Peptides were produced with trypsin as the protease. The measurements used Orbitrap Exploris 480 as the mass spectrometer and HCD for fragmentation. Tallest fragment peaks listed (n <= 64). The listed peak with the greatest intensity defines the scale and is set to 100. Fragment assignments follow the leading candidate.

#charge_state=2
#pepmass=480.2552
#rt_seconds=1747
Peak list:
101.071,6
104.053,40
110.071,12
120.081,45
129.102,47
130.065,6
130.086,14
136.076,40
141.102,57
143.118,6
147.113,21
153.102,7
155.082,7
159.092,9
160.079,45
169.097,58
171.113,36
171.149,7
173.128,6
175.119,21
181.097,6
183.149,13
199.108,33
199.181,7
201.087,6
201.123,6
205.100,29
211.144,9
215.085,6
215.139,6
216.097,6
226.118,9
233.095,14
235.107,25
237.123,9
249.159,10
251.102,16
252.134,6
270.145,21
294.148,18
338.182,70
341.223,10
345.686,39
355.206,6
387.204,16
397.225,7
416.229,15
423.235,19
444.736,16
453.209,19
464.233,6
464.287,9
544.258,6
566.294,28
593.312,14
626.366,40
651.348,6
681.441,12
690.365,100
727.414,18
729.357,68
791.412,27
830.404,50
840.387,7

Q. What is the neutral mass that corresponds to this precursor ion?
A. 958.496 Da, the result of (m/z minus 1.00728) times 2.

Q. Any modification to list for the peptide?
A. Yes, report oxidation on M7.

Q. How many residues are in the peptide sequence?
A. The peptide has 8 residues.

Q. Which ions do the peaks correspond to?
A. 147.113 = y1 +K; 294.148 = y2 +M[Oxidation]; 593.312 = y4 +LW; 690.365 = y5 +P; 345.686 = y5(2+); 791.412 = y6 +T; 444.736 = y7(2+) +P; 169.097 = b2 +AP; 270.145 = b3 +T; 129.102 = y1-H2O; 130.086 = y1-NH3; 416.229 = y3-CH4SO; 626.366 = y5-CH4SO; 727.414 = y6-CH4SO; 387.204 = y6-H2O(2+); 252.134 = b3-H2O; 141.102 = a2; 397.225 = int(PLW); 544.258 = int(PLWM[Oxidation]); 104.053 = M immonium; 159.092 = W immonium

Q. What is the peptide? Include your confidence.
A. APTPLWM[Oxidation]K 99%
Probably co-isolated: MTYIDYR, 2+, precursor 481.23. Ions: 175.119 = y1; 233.095 = b2; 338.182 = y2; 453.209 = y3; 566.294 = y4; 729.357 = y5; 830.404 = y6